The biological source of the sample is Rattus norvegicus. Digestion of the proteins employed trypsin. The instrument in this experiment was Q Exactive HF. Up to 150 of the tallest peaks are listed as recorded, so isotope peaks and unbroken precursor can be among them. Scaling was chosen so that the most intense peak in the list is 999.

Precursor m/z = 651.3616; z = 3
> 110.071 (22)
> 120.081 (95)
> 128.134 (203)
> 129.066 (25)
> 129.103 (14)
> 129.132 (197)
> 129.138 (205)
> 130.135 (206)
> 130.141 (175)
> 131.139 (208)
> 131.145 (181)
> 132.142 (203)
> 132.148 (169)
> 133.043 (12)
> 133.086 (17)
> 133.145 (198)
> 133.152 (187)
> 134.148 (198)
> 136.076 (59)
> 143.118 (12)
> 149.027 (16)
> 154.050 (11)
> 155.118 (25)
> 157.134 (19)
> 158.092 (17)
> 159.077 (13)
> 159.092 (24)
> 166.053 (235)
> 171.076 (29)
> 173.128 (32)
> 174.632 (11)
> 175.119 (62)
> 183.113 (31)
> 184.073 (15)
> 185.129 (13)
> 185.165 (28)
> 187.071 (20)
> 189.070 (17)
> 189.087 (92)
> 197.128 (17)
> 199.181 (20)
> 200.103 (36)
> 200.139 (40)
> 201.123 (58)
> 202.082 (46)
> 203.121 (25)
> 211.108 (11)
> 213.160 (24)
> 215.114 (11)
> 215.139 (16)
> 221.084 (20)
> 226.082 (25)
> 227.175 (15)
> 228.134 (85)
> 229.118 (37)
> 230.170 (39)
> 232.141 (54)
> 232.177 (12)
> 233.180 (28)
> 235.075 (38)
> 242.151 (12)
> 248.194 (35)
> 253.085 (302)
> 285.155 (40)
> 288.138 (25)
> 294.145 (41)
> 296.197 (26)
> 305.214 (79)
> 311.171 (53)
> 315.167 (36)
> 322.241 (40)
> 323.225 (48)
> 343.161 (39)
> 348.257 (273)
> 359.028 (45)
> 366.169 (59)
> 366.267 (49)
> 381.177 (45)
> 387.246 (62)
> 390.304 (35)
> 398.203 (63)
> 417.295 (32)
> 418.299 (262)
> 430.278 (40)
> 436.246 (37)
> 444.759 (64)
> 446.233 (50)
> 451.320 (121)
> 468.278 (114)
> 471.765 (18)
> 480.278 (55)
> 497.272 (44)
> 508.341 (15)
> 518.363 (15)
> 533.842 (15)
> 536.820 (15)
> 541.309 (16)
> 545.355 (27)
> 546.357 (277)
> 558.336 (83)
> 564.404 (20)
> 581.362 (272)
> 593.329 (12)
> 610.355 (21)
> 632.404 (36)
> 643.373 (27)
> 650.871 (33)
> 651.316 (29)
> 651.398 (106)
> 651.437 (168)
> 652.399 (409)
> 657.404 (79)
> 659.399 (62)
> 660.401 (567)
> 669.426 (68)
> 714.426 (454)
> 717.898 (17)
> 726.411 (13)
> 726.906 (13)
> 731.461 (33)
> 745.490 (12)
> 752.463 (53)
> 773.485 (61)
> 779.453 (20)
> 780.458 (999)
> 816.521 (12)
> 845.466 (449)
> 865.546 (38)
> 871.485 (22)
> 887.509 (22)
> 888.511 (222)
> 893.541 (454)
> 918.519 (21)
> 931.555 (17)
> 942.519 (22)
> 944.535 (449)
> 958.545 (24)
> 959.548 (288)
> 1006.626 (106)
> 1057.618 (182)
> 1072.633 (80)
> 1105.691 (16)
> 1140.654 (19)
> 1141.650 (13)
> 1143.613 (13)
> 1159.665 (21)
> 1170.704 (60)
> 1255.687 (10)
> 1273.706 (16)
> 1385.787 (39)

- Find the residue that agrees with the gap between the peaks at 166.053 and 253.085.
  The gap comes to 87.032. The residue that fits is serine (S), residue mass 87.032.

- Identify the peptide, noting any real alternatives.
  [TMTpro]-LQNLDALSNLTVLSM[Oxidation] - 0.99

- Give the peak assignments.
  y1 (166.053) | y2 (253.085) | y3 (366.169) | b1 (418.299) | b2 (546.357) | b3 (660.401) | b4 (773.485) | b5 (888.511) | b6 (959.548) | b7 (1072.633) | b8 (1159.665) | b9 (1273.706) | y2-CH4SO (189.087) | y2-H2O (235.075) | b3-NH3 (643.373) | b5-NH3 (871.485) | b6-NH3 (942.519) | b9-H2O (1255.687) | a1 (390.304) | a2 (518.363) | a3 (632.404) | a4 (745.490) | a6 (931.555) | internal LSN (315.167) | internal NLD (343.161) | cleaved tag (305.214) | tag reporter (128.134) | tag reporter (129.132) | tag reporter (129.138) | tag reporter (130.135) | tag reporter (130.141) | tag reporter (131.139) | tag reporter (131.145) | tag reporter (132.142) | tag reporter (132.148) | tag reporter (133.145) | tag reporter (133.152) | tag reporter (134.148)

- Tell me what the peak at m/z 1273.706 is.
  The annotation at m/z 1273.706 is b9, which stands for the first 9 residues (LQNLDALSN), charge 1+.

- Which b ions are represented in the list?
  b1, b2, b3, b4, b5, b6, b7, b8 and b9.

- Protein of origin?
  Protein phosphatase 1 regulatory subunit 7 (Ppp1r7, Q5HZV9), residues 223 to 237 (other genes whose proteins hold it: 1).

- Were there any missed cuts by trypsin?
  No.